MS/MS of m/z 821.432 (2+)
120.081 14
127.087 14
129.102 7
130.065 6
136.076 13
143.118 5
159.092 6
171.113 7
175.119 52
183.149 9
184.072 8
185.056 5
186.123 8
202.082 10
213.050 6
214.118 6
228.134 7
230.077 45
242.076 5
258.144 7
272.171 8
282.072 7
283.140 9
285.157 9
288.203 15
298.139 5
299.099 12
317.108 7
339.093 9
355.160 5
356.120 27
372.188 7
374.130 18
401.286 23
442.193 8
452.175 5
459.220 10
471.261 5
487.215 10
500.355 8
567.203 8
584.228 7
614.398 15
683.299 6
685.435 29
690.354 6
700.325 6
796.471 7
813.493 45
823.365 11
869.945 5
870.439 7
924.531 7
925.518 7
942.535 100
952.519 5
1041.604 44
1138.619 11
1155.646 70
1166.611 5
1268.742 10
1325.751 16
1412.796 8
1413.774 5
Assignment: NDSGLNVEQANVLIR
Confidence: near certain
Other candidates: n/a
Formula: C68H116N22O25; Explained intensity: 77%; Bonds covered: 13 of 14; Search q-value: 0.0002; Protein: Phosphatase 2A regulatory subunit A beta isoform (PTSG_00513, F2TWP1); Location: 7-21; Taxon: Salpingoeca rosetta; Neutral mass: 1640.849 Da; Residues the ladder does not order: N1-D2
Peak assignments:
ion	m/z
y1	175.119
y2	288.203
y3	401.286
y4	500.355
y5	614.398
y6	685.435
y7	813.493
y8	942.535
y9	1041.604
y10	1155.646
y11	1268.742
y12	1325.751
y13	1412.796
b2	230.077
b3	317.108
b4	374.130
b5	487.215
b7	700.325
y7-NH3	796.471
y8-H2O	924.531
y10-NH3	1138.619
b2-NH3	213.050
b3-H2O	299.099
b4-H2O	356.120
b6-NH3	584.228
b7-NH3	683.299
a2	202.082
a5	459.220
int. GL-CO	143.118
int. GL	171.113
int. NV-CO	186.123
int. NV	214.118
int. LN	228.134
int. SGL	258.144
int. GLN	285.157
int. SGLN	372.188

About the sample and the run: Peptides were produced with trypsin as the protease.